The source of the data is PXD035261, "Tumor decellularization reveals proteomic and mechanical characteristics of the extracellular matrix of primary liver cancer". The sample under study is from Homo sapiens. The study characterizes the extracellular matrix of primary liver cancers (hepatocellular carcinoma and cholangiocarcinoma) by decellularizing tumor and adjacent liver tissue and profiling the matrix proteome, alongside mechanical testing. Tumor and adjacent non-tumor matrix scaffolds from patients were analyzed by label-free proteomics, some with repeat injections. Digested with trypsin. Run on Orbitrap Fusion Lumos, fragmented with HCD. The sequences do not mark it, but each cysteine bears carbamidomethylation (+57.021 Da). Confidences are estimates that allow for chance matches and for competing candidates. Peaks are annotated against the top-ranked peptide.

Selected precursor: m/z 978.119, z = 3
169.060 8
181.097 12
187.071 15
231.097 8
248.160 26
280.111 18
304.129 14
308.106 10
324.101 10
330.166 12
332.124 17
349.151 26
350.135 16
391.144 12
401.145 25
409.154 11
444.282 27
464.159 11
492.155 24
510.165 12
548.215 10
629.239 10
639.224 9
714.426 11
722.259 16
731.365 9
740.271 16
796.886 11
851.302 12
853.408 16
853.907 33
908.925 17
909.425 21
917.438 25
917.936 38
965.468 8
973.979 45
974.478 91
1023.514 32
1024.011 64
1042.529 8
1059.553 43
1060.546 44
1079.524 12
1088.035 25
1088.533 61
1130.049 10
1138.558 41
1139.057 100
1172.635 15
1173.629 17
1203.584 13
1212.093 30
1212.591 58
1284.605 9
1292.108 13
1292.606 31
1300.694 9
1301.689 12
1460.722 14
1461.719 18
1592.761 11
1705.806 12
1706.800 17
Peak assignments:
169.060 b2-H2O
187.071 b2
248.160 y2
330.166 int TEV
332.124 b3-H2O
350.135 b3
391.144 int CFT-H2O
409.154 int CFT
444.282 y4
492.155 b4-H2O
510.165 b4
639.224 b5-H2O
714.426 y6
740.271 b6-H2O
853.408 y15^2+
853.907 y15^2+ M+1
908.925 y16-NH3^2+
909.425 y16-NH3^2+ M+1
917.438 y16^2+
917.936 y16^2+ M+1
965.468 y17-NH3^2+
973.979 y17^2+
974.478 y17^2+ M+1
1023.514 y18^2+
1024.011 y18^2+ M+1
1042.529 y10-NH3
1059.553 y10
1079.524 y19-NH3^2+
1088.035 y19^2+
1088.533 y19^2+ M+1
1130.049 y20-NH3^2+
1138.558 y20^2+
1139.057 y20^2+ M+1
1172.635 y11
1173.629 y11 M+1
1203.584 y21-NH3^2+
1212.093 y21^2+
1212.591 y21^2+ M+1
1292.108 y22^2+
1292.606 y22^2+ M+1
1300.694 y12
1301.689 y12 M+1
1460.722 y13
1461.719 y13 M+1
1705.806 y15
1706.800 y15 M+1
Candidate sequences: {"EGYCFTEVLQNMCQIGSSNRNPVTK": "99%"}
Elemental formula: C122H194N36O42S3
Explained intensity: 81%
Source protein: Fibrillin-1 (FBN1, P35555)
Position in protein: 2336-2360
Species: Homo sapiens
Precursor neutral mass: 2931.335 Da
Order not shown by the fragments: E1-G2, N11-M12, G16-N19, R20-N21, P22-V23, T24-K25